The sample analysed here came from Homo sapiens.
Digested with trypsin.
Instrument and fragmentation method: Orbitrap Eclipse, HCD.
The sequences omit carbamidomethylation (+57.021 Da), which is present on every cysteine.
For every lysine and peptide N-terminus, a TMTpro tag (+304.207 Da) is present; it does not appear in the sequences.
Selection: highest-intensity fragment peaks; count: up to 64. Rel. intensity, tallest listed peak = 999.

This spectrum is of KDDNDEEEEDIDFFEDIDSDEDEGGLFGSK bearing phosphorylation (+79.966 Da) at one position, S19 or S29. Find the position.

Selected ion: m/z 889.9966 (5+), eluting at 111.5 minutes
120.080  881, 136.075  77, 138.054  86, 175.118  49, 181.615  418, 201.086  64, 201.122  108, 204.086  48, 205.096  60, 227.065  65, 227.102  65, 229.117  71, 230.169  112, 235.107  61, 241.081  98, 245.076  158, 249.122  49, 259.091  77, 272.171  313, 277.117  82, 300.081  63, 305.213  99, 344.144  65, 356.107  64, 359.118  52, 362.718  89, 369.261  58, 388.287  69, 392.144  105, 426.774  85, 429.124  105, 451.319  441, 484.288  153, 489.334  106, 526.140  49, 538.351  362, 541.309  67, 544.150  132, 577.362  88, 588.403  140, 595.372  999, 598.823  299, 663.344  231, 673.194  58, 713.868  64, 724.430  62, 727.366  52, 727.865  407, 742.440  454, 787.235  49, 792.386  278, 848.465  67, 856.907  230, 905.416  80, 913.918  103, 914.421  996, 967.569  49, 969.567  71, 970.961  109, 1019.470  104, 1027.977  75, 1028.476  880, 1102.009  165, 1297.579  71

Localization to S19 is in line with y2 at 538.351, y3 at 595.372 and y4 at 742.440; localization to S29 is not. The modified site is S19, giving KDDNDEEEEDIDFFEDIDS[Phospho]DEDEGGLFGSK.

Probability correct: 99%
Ion assignments: 120.08 immonium F, 201.12 int(DI-CO), 205.10 int(FG), 227.07 int(DE-H2O), 229.12 int(DI), 241.08 int(EE-H2O), 245.08 int(DE), 249.12 int(FE-CO), 259.09 int(EE), 277.12 int(FE), 305.21 cleaved tag, 344.14 int(DID), 359.12 int(NDE), 362.72 y4-H2O^2, 369.26 b1^2, 392.14 int(FED), 426.77 b2^2, 451.32 y1, 484.29 b3^2, 538.35 y2, 541.31 b4^2, 577.36 y3-H2O, 595.37 y3, 598.82 b5^2, 663.34 b6^2, 724.43 y4-H2O, 727.87 b7^2, 742.44 y4, 792.39 b8^2, 856.91 b9^2, 905.42 b10-H2O^2, 914.42 b10^2, 967.57 b3, 969.57 y7, 970.96 b11^2, 1019.47 b12-H2O^2, 1028.48 b12^2, 1102.01 b13^2, 1297.58 b16^2